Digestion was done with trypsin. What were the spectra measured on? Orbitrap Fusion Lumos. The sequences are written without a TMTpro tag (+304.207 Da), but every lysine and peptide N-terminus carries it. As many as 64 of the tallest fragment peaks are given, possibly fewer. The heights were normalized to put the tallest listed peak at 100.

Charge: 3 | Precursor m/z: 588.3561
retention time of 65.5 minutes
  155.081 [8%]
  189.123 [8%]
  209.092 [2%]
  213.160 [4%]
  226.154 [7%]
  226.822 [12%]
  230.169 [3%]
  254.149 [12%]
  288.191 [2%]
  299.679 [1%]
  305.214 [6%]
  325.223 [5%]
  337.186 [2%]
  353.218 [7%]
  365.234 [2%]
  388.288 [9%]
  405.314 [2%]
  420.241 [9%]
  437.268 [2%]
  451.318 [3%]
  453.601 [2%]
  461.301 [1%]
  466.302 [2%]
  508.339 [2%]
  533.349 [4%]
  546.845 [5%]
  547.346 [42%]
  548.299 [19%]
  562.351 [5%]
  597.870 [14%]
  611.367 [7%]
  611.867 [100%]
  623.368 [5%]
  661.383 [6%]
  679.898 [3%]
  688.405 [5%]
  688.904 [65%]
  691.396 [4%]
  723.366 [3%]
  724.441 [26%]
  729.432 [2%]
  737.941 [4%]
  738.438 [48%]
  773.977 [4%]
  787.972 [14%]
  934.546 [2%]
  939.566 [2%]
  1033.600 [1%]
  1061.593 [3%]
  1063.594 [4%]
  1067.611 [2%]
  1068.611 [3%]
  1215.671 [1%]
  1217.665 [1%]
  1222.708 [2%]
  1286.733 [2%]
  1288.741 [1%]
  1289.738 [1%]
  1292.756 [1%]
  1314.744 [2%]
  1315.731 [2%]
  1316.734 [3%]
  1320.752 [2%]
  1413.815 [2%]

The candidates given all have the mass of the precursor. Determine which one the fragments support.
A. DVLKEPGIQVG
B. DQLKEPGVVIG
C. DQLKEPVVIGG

B
Matches (b and y ions) = 1 for A, 10 for B and 6 for C.

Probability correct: 99%
Labelled peaks: 189.12 = y2, 288.19 = y3, 420.24 = b1, 548.30 = b2, 661.38 = b3, 547.35 = b4++, 611.87 = b5++, 688.90 = b7++, 738.44 = b8++, 787.97 = b9++, 679.90 = b7-H2O++, 729.43 = b8-H2O++, 155.08 = int. PG, 213.16 = int. VI, 254.15 = int. PGV, 353.22 = int. PGVV, 466.30 = int. PGVVI, 562.35 = int. KE, 305.21 = intact tag